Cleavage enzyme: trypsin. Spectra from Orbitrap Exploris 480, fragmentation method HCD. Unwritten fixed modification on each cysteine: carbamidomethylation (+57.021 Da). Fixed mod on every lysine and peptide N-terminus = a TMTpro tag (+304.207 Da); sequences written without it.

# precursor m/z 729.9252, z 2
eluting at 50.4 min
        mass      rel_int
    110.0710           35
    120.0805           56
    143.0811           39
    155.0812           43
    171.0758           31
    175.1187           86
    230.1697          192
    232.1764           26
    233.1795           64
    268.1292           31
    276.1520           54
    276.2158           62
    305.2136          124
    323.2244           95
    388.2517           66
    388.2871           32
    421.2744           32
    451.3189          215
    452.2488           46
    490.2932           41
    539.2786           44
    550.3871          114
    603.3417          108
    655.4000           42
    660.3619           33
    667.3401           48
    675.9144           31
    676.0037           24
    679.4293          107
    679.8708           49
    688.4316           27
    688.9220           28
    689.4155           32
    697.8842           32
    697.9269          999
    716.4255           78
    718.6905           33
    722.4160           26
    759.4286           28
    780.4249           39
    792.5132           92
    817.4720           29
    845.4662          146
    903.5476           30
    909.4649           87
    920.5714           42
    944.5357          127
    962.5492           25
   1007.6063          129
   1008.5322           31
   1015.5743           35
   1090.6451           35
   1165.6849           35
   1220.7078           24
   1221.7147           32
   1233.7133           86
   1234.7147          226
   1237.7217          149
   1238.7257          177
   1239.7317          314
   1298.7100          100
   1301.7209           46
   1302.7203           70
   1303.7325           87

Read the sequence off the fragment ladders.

The precursor ion (m/z 729.9252, charge 2+) has a neutral mass of 1457.836 Da.

From the C-terminus, the y series, with water plus one proton (19.018) as its origin:
y1 451.3189: +432.3011 = K(+304.21)
y2 550.3871: +99.0682 = V
y3 679.4293: +129.0422 = E
y4 792.5132: +113.0839 = L/I
y5 920.5714: +128.0582 = Q
y6 1007.6063: +87.0349 = S
Subtract the last y ion from the whole peptide (MH+): 451.24 = M(+15.99) with the terminal +304.21

Start at 1.007 (a proton) and follow the b series from the N-terminus:
b1 452.2488: +451.2415 = M(+15.99) with the terminal +304.21
b2 539.2786: +87.0298 = S
b3 667.3401: +128.0615 = Q
b4 780.4249: +113.0848 = L/I
b5 909.4649: +129.0400 = E
b6 1008.5322: +99.0673 = V
Remainder from the last b ion to MH+ minus water: 432.30 = K(+304.21)

Match: M(ox)SQLEVK, calculated mass 1457.841 Da. These steps cannot tell L from I.

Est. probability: 0.99
Peak identities:
305.2136 → intact tag
451.3189 → y1
452.2488 → b1
539.2786 → b2
550.3871 → y2
603.3417 → b3-64
667.3401 → b3
679.4293 → y3
697.9269 → precursor-64^2
716.4255 → b4-64
780.4249 → b4
792.5132 → y4
845.4662 → b5-64
903.5476 → y5-17
909.4649 → b5
920.5714 → y5
944.5357 → b6-64
1007.6063 → y6
1008.5322 → b6